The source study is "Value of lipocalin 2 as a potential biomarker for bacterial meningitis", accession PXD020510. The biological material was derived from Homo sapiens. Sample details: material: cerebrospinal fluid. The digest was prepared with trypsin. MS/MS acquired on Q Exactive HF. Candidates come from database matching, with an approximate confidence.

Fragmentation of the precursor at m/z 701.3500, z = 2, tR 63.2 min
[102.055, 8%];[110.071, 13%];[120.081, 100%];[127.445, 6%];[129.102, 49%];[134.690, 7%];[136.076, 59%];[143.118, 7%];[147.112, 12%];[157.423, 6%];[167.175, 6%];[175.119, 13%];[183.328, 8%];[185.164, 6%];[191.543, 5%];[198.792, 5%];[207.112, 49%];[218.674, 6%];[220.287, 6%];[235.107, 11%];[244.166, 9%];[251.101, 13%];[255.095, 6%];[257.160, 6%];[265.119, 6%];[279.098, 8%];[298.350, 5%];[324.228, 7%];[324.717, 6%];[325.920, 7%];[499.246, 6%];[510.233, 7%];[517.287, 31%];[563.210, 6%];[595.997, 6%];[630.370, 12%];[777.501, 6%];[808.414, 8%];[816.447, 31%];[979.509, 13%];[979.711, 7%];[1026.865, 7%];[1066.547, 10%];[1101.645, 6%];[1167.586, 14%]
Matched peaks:
y1: 175.119
y4: 517.287
y5: 630.370
y6: 816.447
y7: 979.509
y8: 1066.547
y9: 1167.586
b2: 235.107
y2-NH3: 257.160
a2: 207.112
internal SY: 251.101
imm. F: 120.081
imm. Y: 136.076
Peptide matches: {"SFTSYWIGWVR": 0.99}
PTMs: none; Elemental formula: C69H92N16O16; Theoretical neutral mass: 1400.6877 Da; Explained intensity: 58%; Cleavages seen: 7 of 10; Protein match: Immunoglobulin heavy variable 5-51 (IGHV5-51, A0A0C4DH38); Position in protein: 47-57; Order not fixed by the main ion series: S1-F2, G8-V10